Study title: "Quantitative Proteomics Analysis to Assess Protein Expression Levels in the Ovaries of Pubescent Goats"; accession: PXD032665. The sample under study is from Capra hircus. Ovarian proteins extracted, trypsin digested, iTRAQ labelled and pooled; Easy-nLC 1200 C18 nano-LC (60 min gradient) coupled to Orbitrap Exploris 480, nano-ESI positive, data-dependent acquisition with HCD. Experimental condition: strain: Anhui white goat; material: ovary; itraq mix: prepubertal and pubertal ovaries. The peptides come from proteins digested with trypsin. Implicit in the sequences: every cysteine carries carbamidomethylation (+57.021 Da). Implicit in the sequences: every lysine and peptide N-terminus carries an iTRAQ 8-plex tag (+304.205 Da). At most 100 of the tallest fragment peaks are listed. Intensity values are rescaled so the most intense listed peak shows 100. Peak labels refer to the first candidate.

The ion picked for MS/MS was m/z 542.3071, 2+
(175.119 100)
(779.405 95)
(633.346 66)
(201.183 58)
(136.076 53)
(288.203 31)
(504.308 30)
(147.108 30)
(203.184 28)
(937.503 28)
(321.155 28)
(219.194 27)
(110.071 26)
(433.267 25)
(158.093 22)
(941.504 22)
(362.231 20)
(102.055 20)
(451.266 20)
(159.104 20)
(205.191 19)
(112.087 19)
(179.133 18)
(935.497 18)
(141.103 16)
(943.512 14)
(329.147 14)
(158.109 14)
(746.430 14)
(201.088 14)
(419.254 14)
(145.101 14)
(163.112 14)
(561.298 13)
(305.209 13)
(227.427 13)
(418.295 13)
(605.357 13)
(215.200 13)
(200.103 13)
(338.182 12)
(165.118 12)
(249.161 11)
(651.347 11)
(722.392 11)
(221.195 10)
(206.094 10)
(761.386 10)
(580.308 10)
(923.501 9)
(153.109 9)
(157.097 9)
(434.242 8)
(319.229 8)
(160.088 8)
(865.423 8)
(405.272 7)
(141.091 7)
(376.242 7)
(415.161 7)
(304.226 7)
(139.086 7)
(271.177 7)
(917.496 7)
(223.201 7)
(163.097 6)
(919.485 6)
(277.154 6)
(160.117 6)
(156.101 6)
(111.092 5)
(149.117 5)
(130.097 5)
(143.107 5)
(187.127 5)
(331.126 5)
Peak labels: 175.119 y1+ +R | 338.182 y2+ +Y | 451.266 y3+ +L | 580.308 y4+ +E | 651.347 y5+ +A | 722.392 y6+ +A | 362.231 b1+ +G | 433.267 b2+ +A | 504.308 b3+ +A | 633.346 b4+ +E | 746.430 b5+ +L | 158.093 y1-NH3+ | 321.155 y2-NH3+ | 434.242 y3-NH3+ | 405.272 a2+ | 605.357 a4+ | 102.055 E immonium | 112.087 R-NH3 immonium | 136.076 Y immonium
Top candidate: GAAELYR
ID confidence: high
Formula: C41[13C]7H78N13[15N]O14
Precursor error: -2.8 ppm
Matched intensity: 37%
Species: Capra hircus